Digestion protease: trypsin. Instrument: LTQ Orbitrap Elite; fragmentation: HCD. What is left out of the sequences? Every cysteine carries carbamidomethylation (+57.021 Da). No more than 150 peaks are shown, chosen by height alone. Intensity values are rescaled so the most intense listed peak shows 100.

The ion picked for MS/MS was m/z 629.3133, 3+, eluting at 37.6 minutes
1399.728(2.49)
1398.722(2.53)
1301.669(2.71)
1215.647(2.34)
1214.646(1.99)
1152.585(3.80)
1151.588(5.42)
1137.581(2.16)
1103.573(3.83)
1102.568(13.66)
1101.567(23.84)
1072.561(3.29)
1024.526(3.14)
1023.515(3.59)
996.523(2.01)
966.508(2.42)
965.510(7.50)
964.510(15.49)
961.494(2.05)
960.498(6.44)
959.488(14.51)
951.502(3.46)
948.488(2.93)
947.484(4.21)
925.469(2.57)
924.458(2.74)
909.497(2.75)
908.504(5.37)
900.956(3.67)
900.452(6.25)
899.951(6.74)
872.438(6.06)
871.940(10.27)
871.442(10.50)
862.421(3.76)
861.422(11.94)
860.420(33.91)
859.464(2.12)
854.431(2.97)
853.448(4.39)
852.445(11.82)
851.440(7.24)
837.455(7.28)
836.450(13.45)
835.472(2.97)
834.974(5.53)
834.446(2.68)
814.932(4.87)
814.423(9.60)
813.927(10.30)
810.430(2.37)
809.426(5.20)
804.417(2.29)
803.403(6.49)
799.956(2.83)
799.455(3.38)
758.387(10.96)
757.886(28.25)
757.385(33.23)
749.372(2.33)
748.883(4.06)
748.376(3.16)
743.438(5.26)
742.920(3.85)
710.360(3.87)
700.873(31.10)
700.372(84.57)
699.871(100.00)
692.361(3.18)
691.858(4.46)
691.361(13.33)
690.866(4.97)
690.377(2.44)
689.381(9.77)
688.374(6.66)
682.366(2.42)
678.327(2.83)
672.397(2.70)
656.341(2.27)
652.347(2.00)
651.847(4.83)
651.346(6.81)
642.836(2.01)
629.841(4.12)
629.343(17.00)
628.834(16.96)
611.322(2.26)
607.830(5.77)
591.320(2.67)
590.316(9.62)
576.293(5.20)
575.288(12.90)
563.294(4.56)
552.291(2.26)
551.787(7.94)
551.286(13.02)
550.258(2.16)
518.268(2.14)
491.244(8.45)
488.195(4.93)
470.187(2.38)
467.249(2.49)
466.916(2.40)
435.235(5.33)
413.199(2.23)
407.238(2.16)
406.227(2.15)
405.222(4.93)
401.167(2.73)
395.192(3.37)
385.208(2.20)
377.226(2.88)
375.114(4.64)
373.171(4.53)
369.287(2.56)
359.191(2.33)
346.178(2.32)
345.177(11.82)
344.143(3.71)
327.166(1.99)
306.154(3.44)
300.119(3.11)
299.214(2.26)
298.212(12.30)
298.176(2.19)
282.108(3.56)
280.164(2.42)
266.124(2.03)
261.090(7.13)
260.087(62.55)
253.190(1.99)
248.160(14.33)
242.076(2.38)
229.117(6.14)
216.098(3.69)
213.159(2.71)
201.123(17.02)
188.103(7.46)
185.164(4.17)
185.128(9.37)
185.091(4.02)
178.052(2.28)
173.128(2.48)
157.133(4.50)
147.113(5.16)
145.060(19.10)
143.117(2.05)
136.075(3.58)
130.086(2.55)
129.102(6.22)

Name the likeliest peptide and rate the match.
  SGDIDPSIHQFVVNETK - 99%

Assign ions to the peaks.
y1-H2O = 129.102, y1-NH3 = 130.086, b2 = 145.060, y1 = 147.113, SI-CO internal = 173.128, PS internal = 185.091, SI internal = 201.123, DI internal = 229.117, b3-H2O = 242.076, y2 = 248.160, b3 = 260.087, b3+i = 261.090, HQ internal = 266.124, PSI-H2O internal = 280.164, DPS-H2O internal = 282.108, PSI internal = 298.176, DPS internal = 300.119, DID internal = 344.143, a4 = 345.177, a4+i = 346.178, y3-H2O = 359.191, b4 = 373.171, GDID internal = 401.167, IDPS internal = 413.199, PSIH internal = 435.235, b5-H2O = 470.187, b5 = 488.195, y4 = 491.244, y9^2 = 551.286, y9^2+i = 551.787, y9^2+2i = 552.291, PSIHQ internal = 563.294, y5 = 590.316, y5+i = 591.320, y10^2 = 607.830, y11-NH3^2 = 642.836, y11^2 = 651.346, y11^2+i = 651.847, y11^2+2i = 652.347, y6 = 689.381, y12-H2O^2 = 690.866, y12-NH3^2 = 691.361, y12-NH3^2+i = 691.858, y12-NH3^2+2i = 692.361, y12^2 = 699.871, y12^2+i = 700.372, y12^2+2i = 700.873, PSIHQF internal = 710.360, y13-H2O^2 = 748.376, y13-H2O^2+i = 748.883, y13^2 = 757.385, y13^2+i = 757.886, y13^2+2i = 758.387, y14^2 = 813.927, y14^2+i = 814.423, y14^2+2i = 814.932, y7 = 836.450, y7+i = 837.455, y15^2 = 871.442, y15^2+i = 871.940, y15^2+2i = 872.438, y16^2 = 899.951, y16^2+i = 900.452, y16^2+2i = 900.956, y8-NH3 = 947.484, y8-NH3+i = 948.488, y8 = 964.510, y8+i = 965.510, y8+2i = 966.508, y9 = 1101.567, y9+i = 1102.568, y9+2i = 1103.573, y10 = 1214.646, y10+i = 1215.647

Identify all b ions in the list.
b2, b3, b4 and b5.

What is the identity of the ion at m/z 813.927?
m/z 813.927 is assigned as y14^2, that is, the last 14 residues (IDPSIHQFVVNETK), charge 2+.

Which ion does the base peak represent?
At m/z 699.871 the ion is y12^2, which denotes the last 12 residues (PSIHQFVVNETK), charge 2+.